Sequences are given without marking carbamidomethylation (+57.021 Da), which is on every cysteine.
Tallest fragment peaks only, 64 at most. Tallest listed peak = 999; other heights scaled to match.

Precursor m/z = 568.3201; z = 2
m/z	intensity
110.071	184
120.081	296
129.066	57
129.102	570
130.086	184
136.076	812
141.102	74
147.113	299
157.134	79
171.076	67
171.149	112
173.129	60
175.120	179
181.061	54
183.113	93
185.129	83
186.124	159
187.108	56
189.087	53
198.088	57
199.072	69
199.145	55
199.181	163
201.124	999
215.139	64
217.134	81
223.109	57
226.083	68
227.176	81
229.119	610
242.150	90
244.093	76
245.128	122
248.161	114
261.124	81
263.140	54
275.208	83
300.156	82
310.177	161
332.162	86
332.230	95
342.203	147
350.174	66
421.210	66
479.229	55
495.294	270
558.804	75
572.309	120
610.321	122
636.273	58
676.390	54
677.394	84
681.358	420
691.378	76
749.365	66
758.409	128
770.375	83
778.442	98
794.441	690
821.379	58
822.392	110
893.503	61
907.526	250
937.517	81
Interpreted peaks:
m/z 129.102: y_1-H2O
m/z 130.086: y_1-NH3
m/z 136.076: immonium Y
m/z 147.113: y_1
m/z 157.134: internal-LA-CO
m/z 185.129: internal-LA
m/z 186.124: internal-GK
m/z 199.181: internal-LI-CO
m/z 201.124: a_2
m/z 227.176: internal-LI
m/z 229.119: b_2
m/z 275.208: y_2
m/z 300.156: internal-LAD
m/z 332.230: y_3
m/z 342.203: b_3
m/z 495.294: y_4
m/z 610.321: y_5
m/z 681.358: y_6
m/z 794.441: y_7
m/z 907.526: y_8
Peptide matches:
1. DLILADYGKK: secure, 99%
Calculated monoisotopic mass: 1134.6285 Da
Precursor mass error: -2.5 ppm
Explained intensity: 62%
Bond coverage: 8 of 9
Source protein: Pre-mRNA-processing-splicing factor 8 (PRPF8, Q6P2Q9)
Position in protein: 1985-1994
Protein's organism: Homo sapiens
Stretches of unproven order: D1-L2

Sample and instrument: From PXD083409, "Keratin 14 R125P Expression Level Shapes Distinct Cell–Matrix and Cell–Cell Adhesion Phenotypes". This sample is of Homo sapiens origin. Conditions of this sample: material: integrin adhesion complexes from keratinocytes; time: 72 h culture; extract: DTBP-crosslinked integrin adhesion complex isolation, in-gel trypsin digestion. Digestion protease: trypsin. Instrument = Q Exactive HF.